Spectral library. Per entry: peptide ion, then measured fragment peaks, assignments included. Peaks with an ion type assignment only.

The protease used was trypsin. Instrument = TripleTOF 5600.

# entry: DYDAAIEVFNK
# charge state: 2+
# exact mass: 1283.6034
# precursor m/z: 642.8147
#mz,int,annotation
120.0810,40,immonium F
129.1017,62,y1-H2O
130.0880,47,y1-NH3
147.1125,29,y1
251.1019,126,a2
261.1604,18,y2
279.0931,51,b2
394.1263,51,b3
408.2247,25,y3
507.2947,33,y4
536.1936,44,b5
636.3268,55,y5
649.2877,15,b6
749.4250,73,y6
820.4583,56,y7
1006.5261,51,y9
1138.5101,15,b10
1284.6208,999,precursor
ID confidence: 90%

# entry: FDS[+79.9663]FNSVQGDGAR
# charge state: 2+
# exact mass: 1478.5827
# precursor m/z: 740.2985
#mz,int,annotation
120.0808,153,immonium F
303.1820,402,y3
332.1198,350,b3-H3PO4
418.1965,133,y4
430.0928,153,b3
475.2289,511,y5
479.1939,175,b4-H3PO4
560.2650,133,y11-H3PO4^2
586.2495,292,y6-NH3
603.2910,999,y6
702.3525,351,y7
731.2894,148,precursor-H2O^2
772.3684,91,y8-NH3
779.3339,219,b7-H3PO4
789.3853,723,y8
886.4044,146,y9-NH3
903.4270,799,y9
987.3795,44,b8-H2O
1050.5001,241,y10
1119.5398,66,y11-H3PO4
1199.4995,44,y11-H2O
1305.4626,44,b12
ID confidence: 99%

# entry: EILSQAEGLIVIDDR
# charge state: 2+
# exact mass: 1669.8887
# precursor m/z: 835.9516
#mz,int,annotation
175.1183,37,y1
215.1368,95,a2
216.0984,21,int SQ
243.1351,101,b2
290.1469,102,y2
338.2107,36,b3-H2O
356.2249,50,b3
405.1697,75,y3
416.1762,34,int SQAE
443.2464,42,b4
518.2553,152,y4
571.3129,37,b5
617.3237,196,y5
624.3436,45,b6-H2O
714.8907,29,y13^2
730.4042,113,y6
771.3907,45,b7
826.9436,46,precursor-H2O^2
843.4805,66,y7
900.5159,259,y8
923.4909,35,b9-H2O
941.4943,70,b9
1029.5439,136,y9
1054.5660,56,b10
1100.5883,299,y10
1153.6389,62,b11
1228.6635,114,y11
1266.7137,29,b12
1315.6702,175,y12
1428.7709,57,y13
1670.8925,999,precursor
ID confidence: 99%

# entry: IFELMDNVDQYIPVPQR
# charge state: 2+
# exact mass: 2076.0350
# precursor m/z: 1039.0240
#mz,int,annotation
233.1633,37,a2
261.1627,23,b2
390.2073,46,b3
400.2306,600,y3
499.3052,23,y4
596.3519,947,y5
634.3225,28,b5
709.4405,172,y6
872.5038,64,y7
945.4462,47,b8-NH3
962.4596,74,b8
1000.5489,64,y8
1030.0024,46,precursor-H2O^2
1030.5226,65,precursor-NH3^2
1077.4751,28,b9
1115.5812,151,y9
1205.5637,28,b10
1328.6990,74,y11
1350.6304,32,b11-H2O
1351.5812,42,b11-NH3
1368.6088,89,b11
1443.7269,97,y12
1464.6591,75,b12-NH3
1481.7063,362,b12
1660.8195,18,b14-NH3
1677.8130,254,b14
1902.9274,18,b16
2077.0391,999,precursor
ID confidence: 99%